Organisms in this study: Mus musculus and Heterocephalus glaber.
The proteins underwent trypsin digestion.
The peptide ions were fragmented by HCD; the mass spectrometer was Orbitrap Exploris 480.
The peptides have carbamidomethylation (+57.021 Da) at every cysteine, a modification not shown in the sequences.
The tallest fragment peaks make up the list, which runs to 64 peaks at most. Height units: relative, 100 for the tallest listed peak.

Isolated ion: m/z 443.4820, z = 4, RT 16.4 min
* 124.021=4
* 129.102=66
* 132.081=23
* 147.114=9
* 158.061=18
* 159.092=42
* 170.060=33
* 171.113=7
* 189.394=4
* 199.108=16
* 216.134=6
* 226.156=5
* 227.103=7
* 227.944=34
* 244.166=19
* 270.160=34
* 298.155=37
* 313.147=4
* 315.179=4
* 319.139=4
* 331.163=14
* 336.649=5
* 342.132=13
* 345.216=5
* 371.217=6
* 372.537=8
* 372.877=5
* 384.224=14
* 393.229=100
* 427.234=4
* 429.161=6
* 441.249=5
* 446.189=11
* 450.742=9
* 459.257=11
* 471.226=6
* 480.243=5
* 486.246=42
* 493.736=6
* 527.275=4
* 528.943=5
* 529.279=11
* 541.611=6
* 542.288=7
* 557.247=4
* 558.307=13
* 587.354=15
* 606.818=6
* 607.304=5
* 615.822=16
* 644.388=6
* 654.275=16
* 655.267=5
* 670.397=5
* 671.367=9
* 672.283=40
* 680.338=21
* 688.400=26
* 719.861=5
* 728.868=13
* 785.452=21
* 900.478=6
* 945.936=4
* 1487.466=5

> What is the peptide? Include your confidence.
WKPEDSKDPTKNTPK (99%)

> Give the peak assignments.
  147.114 y1
  244.166 y2
  345.216 y3
  459.257 y4
  587.354 y5
  688.400 y6
  785.452 y7
  393.229 y7++
  900.478 y8
  450.742 y8++
  558.307 y10++
  372.537 y10+++
  615.822 y11++
  680.338 y12++
  728.868 y13++
  486.246 y13+++
  528.943 y14+++
  315.179 b2
  493.736 b8++
  129.102 y1-H2O
  226.156 y2-H2O
  441.249 y4-H2O
  670.397 y6-H2O
  671.367 y6-NH3
  384.224 y7-H2O++
  606.818 y11-H2O++
  607.304 y11-NH3++
  719.861 y13-H2O++
  298.155 b2-NH3
  171.113 internal-PT-CO
  199.108 internal-PT
  216.134 internal-SK
  227.103 internal-PE
  331.163 internal-DSK
  342.132 internal-PED
  429.161 internal-PEDS
  446.189 internal-DSKD
  672.283 internal-PEDSKD
  159.092 imm W

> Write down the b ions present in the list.
b2 and b8.

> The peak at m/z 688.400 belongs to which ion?
At m/z 688.400 the ion is y6, which denotes the last 6 residues (TKNTPK), charge 1+.

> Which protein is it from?
Kynurenine/alpha-aminoadipate aminotransferase, mitochondrial (AADAT, G5BC26, Heterocephalus glaber), residues 178 to 192.